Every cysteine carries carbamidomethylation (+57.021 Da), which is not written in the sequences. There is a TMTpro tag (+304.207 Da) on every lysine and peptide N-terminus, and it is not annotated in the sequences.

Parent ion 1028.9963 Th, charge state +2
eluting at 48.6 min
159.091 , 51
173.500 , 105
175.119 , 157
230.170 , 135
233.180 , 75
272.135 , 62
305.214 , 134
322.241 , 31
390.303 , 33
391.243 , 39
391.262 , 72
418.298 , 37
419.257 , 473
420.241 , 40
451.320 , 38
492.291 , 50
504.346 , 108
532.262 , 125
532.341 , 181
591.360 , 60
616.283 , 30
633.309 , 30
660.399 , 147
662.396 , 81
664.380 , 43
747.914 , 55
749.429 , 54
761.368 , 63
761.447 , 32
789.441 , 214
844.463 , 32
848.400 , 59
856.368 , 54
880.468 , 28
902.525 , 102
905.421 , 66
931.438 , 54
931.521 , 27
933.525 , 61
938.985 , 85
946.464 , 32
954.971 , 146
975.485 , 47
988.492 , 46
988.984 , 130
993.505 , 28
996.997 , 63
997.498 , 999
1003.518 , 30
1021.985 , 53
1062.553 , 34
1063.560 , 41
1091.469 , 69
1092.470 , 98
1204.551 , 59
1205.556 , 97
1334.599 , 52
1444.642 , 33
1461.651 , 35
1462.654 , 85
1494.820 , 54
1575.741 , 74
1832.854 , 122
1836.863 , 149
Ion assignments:
- b1, 419.257
- b4, 789.441
- b2, 532.341
- y1, 175.119
- b3, 660.399
- tag ion, 305.214
- y4, 532.262
- a2, 504.346
- b5, 902.525
- a1, 391.262
- y9-CH4SO, 1091.469
- precursor-CH4SO++, 996.997
- y6, 761.368
- y2-NH3, 272.135
- y7, 848.400
- y10-CH4SO, 1204.551
- y8-CH4SO, 931.438
- immonium W, 159.091
- b6 isotope, 1063.560
- y12-CH4SO, 1461.651
- b6, 1062.553
- a4, 761.447
- y5, 633.309
- y5-NH3, 616.283
Putative peptide: NIQEICM[Oxidation]SQTGWNR
Estimated confidence: 0.99
Could also be: none in contention
PTMs: oxidation on M7 | Elemental formula: C79[13C]7H138N24[15N]2O28S2 | Theoretical neutral mass: 2055.9791 Da | Precursor error: -0.5 ppm | Matched intensity: 41% | Protein match: Glucose-6-phosphate 1-dehydrogenase (G6pdx, P05370) | Species: Rattus norvegicus | Stretches of unproven order: G11-N13

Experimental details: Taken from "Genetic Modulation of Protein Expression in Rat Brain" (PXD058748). This one is from Rattus norvegicus. Sample conditions: material: whole brain. Proteins were subjected to digestion with trypsin. Fragment spectra were generated by HCD and measured on Orbitrap Fusion.